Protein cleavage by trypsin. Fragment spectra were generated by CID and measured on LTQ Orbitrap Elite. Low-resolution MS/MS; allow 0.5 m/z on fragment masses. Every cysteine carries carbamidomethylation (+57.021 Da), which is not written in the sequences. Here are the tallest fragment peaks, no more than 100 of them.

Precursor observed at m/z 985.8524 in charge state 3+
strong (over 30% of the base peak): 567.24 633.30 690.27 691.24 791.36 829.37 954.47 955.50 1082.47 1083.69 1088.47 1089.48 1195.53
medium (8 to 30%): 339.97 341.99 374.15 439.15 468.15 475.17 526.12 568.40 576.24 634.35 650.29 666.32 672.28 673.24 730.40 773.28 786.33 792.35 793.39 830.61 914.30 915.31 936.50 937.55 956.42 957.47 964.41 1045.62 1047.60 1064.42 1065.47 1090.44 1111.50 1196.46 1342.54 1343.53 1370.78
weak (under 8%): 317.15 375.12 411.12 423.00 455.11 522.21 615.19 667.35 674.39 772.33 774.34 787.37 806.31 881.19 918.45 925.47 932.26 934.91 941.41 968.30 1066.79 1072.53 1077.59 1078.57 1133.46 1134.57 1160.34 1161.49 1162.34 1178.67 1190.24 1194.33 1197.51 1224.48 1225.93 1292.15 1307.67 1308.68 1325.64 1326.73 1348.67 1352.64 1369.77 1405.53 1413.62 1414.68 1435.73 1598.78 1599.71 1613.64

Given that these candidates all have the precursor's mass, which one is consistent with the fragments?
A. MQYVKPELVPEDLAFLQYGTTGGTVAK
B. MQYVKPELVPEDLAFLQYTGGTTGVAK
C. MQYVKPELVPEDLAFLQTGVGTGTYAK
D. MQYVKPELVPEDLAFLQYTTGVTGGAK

B. Counting the matched b and y ions gives 26 for A, 29 for B, 20 for C and 23 for D.

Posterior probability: 0.99
Peak identities:
- y3+, 317.15
- y4+, 374.15
- b3+, 423.00
- b7++, 439.15
- y5+, 475.17
- b4+, 522.21
- y6+, 576.24
- y7-H2O+, 615.19
- y7+, 633.30
- y7+ M+1, 634.35
- b5+, 650.29
- y8-H2O+ or y13++, 672.28
- y8-NH3+, 673.24
- y8-NH3+ M+1, 674.39
- y8+, 690.27
- y8+ M+1, 691.24
- y9-H2O+, 773.28
- y9+, 791.36
- y9+ M+1, 792.35
- y10+, 954.47
- y10+ M+1, 955.50
- y11-H2O+, 1064.42
- y11-NH3+, 1065.47
- y11+, 1082.47
- b9+, 1088.47
- b9+ M+1, 1089.48
- b19++, 1133.46
- y12+, 1195.53
- y12+ M+1, 1196.46
- y13+, 1342.54
- y13+ M+1, 1343.53
- y25++, 1348.67
- b25++, 1369.77
- y14+, 1413.62
- y14+ M+1, 1414.68
- b14+, 1613.64